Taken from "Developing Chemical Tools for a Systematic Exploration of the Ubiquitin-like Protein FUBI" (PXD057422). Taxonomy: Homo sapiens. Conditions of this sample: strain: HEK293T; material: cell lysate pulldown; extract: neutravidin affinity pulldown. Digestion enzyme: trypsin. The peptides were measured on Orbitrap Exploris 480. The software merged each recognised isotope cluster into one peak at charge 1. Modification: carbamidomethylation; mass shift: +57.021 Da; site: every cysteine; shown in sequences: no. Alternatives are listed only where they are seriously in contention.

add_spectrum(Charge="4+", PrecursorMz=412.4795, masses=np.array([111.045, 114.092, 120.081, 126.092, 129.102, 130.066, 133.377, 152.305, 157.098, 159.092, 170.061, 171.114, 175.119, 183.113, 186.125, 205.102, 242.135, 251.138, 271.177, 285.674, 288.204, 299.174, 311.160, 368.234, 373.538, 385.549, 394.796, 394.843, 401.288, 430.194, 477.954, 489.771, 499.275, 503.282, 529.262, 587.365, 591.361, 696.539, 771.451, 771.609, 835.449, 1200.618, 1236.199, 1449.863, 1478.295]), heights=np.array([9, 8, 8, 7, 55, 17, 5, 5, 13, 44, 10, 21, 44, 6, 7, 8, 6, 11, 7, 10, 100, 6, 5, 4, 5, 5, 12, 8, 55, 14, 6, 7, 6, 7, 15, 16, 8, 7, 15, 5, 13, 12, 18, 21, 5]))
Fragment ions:
ion	m/z
imm K(ac)-NH3	126.092
imm W	159.092
y1	175.119
GK internal	186.125
y2-NH3	271.177
y4-NH3^2	285.674
y2	288.204
y3	401.288
b4	430.194
y7^2	503.282
b5	529.262
y4	587.365
y6-CH4SO	771.451
y6	835.449
Proposed peptide: N[Deamidated]GKEVLK[Acetyl]TM[Oxidation]WLLR
Match probability: 85%
Mods: deamidation on N1, acetylation on K7 and oxidation on M9
Calculated mass: 1645.8862 Da
Error: +1.7 ppm
Intensity explained: 52%
Protein match: Avidin (AVD, P02701)
Location: 112-124
Species: Gallus gallus
Precursor neutral mass: 1645.889 Da